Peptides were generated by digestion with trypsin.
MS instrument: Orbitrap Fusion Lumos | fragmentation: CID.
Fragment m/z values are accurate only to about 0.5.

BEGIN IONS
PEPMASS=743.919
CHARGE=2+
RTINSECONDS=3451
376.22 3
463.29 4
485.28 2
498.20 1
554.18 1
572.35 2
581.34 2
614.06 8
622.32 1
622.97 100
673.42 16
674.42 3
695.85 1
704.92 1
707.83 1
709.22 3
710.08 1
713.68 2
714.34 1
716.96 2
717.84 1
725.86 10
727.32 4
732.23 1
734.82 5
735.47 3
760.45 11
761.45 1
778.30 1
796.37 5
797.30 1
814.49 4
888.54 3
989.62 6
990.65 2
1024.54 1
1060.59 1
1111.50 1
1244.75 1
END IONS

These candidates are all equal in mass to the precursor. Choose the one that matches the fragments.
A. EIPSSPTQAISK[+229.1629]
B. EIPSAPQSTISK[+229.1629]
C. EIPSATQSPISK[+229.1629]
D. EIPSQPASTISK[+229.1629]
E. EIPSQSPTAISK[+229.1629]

EIPSATQSPISK[+229.1629] (C). The b and y ions that match come to 7 for A, 9 for B, 14 for C, 7 for D and 7 for E.

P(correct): 99%
What each peak is: 376.22 [y1], 463.29 [y2], 673.42 [y4], 760.45 [y5], 888.54 [y6], 989.62 [y7], 622.97 [y10^2], 727.32 [b7], 814.49 [b8], 1024.54 [b10], 1111.50 [b11], 614.06 [y10-18^2], 709.22 [b7-18], 796.37 [b8-18], 734.82 [precursor-18^2], 674.42 [y4+i], 710.08 [b7-18+i], 761.45 [y5+i], 990.65 [y7+i]